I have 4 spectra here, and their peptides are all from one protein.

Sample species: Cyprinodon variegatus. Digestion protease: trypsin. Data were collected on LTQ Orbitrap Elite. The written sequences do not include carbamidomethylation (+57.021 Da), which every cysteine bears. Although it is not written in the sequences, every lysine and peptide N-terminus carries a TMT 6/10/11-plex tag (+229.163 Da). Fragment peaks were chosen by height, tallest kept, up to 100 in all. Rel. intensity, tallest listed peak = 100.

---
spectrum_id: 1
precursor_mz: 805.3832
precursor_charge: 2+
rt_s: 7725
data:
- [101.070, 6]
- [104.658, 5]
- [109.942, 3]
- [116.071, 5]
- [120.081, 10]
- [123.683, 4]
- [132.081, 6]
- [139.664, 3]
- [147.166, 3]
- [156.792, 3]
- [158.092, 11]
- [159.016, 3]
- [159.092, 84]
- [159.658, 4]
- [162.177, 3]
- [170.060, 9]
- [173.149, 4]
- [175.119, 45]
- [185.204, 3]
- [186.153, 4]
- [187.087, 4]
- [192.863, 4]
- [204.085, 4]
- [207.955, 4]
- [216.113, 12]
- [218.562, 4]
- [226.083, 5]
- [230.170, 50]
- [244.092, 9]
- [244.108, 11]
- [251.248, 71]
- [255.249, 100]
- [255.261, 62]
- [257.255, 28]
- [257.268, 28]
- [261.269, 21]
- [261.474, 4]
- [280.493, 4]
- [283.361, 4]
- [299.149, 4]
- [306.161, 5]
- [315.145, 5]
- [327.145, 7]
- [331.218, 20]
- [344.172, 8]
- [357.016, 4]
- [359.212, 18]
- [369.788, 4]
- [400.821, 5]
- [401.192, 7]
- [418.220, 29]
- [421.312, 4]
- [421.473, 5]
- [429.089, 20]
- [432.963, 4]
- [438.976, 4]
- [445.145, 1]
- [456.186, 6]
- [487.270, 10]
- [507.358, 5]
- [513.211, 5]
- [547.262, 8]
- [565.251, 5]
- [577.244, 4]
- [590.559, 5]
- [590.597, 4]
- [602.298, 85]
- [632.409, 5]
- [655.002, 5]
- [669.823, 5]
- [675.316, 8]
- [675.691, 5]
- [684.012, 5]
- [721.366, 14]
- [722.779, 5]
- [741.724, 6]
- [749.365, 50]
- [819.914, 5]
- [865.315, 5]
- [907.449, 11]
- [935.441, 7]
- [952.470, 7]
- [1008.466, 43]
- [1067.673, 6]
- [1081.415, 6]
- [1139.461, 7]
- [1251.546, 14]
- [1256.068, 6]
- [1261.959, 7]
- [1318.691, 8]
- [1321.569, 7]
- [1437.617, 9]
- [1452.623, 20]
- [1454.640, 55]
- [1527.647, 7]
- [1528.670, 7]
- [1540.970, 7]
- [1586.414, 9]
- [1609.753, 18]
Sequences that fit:
- EQDFWQEGWR | confident
Fragment ions: 101.070 = Q immonium; 120.081 = F immonium; 158.092 = y1-17; 159.092 = W immonium; 175.119 = y1; 230.170 = cleaved tag; 331.218 = a1; 344.172 = y2-17; 359.212 = b1; 401.192 = y3-17; 418.220 = y3; 487.270 = b2; 547.262 = y4; 602.298 = b3; 675.316 = y5; 721.366 = a4; 749.365 = b4; 907.449 = a5; 935.441 = b5; 1008.466 = y7; 1251.546 = y9; 1609.753 = p

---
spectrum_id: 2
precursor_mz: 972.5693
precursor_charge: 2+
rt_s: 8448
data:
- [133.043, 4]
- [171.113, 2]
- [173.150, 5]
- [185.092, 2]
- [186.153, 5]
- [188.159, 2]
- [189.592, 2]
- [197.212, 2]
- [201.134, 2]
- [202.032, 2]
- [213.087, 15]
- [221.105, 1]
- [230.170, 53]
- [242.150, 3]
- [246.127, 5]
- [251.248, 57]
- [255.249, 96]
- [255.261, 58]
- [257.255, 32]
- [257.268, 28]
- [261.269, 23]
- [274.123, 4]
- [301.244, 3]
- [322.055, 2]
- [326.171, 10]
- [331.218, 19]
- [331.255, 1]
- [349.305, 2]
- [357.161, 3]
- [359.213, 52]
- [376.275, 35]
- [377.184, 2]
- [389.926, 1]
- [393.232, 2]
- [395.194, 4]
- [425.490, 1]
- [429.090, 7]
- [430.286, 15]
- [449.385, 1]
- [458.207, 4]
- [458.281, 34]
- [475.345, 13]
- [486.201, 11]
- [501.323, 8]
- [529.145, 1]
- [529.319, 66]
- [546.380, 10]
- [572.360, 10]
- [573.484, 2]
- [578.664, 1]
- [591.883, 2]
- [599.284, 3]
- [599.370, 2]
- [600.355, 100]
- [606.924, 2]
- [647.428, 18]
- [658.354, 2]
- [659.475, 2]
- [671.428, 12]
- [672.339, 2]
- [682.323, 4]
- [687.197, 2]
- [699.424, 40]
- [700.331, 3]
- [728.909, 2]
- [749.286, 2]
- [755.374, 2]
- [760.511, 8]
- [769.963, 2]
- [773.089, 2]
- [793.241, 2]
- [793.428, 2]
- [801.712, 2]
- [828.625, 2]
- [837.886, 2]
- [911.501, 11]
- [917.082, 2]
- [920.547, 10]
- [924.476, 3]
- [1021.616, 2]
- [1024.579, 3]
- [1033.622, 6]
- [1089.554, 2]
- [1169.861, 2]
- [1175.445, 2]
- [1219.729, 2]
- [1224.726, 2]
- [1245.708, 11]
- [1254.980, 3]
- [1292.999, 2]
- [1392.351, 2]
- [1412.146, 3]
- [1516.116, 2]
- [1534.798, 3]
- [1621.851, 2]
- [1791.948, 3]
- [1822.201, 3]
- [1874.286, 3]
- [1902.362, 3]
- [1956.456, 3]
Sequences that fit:
- EVAAVPDLCLTAVK | confident
Fragment ions: 133.043 = C(cam) immonium; 171.113 = int(VA); 185.092 = int(PD-28); 213.087 = int(PD); 230.170 = cleaved tag; 242.150 = int(VAA); 246.127 = int(LC-28); 274.123 = int(LC); 326.171 = int(PDL); 331.218 = a1; 359.213 = b1; 376.275 = y1; 430.286 = a2; 458.281 = b2; 475.345 = y2; 486.201 = int(PDLC); 501.323 = a3; 529.319 = b3; 546.380 = y3; 572.360 = a4; 599.284 = int(PDLCL); 600.355 = b4; 647.428 = y4; 671.428 = a5; 699.424 = b5; 700.331 = int(PDLCLT); 760.511 = y5; 911.501 = b7; 920.547 = y6; 1024.579 = b8; 1033.622 = y7; 1245.708 = y9

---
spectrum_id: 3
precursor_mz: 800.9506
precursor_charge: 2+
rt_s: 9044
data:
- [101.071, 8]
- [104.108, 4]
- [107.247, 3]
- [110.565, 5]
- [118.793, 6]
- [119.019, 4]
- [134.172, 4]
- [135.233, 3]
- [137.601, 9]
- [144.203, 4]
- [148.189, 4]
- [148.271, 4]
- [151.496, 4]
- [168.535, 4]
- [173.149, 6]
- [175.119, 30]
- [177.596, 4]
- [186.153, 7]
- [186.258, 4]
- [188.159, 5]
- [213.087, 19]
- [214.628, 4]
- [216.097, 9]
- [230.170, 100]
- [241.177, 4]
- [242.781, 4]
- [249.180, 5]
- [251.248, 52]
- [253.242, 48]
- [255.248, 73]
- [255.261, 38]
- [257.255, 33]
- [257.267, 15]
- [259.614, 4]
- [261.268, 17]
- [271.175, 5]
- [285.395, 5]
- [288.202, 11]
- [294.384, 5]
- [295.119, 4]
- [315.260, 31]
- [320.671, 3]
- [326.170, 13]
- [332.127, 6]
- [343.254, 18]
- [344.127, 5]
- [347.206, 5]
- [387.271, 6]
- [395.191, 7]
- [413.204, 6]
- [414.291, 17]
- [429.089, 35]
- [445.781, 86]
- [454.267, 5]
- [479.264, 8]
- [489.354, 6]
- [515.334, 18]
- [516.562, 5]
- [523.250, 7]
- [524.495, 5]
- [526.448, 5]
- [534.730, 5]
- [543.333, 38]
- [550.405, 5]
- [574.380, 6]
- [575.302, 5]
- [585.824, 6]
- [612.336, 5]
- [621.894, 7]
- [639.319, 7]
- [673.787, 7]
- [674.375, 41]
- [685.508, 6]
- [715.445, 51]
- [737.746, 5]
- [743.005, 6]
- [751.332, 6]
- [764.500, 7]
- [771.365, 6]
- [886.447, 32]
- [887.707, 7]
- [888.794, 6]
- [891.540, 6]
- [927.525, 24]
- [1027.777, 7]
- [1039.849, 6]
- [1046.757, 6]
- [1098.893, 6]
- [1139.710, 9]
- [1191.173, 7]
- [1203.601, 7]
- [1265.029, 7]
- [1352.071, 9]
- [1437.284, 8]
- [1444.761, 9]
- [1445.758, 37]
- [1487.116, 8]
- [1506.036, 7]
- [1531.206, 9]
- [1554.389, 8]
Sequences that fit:
- IAEMPDLSQVIR | confident
Fragment ions: 101.071 = Q immonium; 175.119 = y1; 230.170 = cleaved tag; 271.175 = y2-17; 288.202 = y2; 315.260 = a1; 326.170 = int(PDL); 332.127 = int(AEM); 343.254 = b1; 344.127 = int(MPD); 387.271 = y3; 413.204 = int(PDLS); 414.291 = b2; 515.334 = y4; 543.333 = b3; 674.375 = b4; 715.445 = y6; 886.447 = b6; 927.525 = y8

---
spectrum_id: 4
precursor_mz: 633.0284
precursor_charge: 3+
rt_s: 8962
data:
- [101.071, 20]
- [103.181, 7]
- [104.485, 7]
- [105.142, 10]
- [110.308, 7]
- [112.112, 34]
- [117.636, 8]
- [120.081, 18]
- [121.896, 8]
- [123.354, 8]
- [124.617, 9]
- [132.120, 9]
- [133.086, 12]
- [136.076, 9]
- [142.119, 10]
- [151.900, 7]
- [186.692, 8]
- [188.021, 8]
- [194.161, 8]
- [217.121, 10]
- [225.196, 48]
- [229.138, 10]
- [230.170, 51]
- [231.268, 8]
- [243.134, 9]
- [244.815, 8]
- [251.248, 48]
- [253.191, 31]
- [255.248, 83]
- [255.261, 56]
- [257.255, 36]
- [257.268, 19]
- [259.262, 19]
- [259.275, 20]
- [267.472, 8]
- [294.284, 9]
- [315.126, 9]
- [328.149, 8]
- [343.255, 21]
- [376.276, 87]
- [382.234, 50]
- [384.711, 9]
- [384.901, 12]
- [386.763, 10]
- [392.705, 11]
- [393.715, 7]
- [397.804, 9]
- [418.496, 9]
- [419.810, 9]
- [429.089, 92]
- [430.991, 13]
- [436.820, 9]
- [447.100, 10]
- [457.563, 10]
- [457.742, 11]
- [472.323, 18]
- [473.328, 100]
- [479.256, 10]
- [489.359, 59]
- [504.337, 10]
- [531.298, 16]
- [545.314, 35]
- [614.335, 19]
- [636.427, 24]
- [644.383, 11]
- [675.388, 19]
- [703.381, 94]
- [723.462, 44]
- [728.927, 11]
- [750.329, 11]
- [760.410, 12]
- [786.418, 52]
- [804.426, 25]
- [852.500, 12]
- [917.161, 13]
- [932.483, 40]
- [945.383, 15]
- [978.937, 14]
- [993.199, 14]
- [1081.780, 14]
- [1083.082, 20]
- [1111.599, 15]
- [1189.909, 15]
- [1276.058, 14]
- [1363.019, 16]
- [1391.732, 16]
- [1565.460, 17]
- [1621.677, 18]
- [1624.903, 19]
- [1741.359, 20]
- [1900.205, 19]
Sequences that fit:
- ISDSATQLESFIK | confident
Fragment ions: 101.071 = Q immonium; 120.081 = F immonium; 230.170 = cleaved tag; 343.255 = b1; 376.276 = y1; 489.359 = y2; 545.314 = b3; 614.335 = b4-18; 636.427 = y3; 675.388 = a5; 703.381 = b5; 723.462 = y4; 786.418 = b6-18; 804.426 = b6; 852.500 = y5; 932.483 = b7

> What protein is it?
Presequence protease, mitochondrial (A0A3Q2GDE1).

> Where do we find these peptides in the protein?
EVAAVPDLCLTAVK (51-64), EQDFWQEGWR (172-181), IAEMPDLSQVIR (749-760), ISDSATQLESFIK (786-798).

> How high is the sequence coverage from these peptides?
49 of 1026 residues; coverage 5%.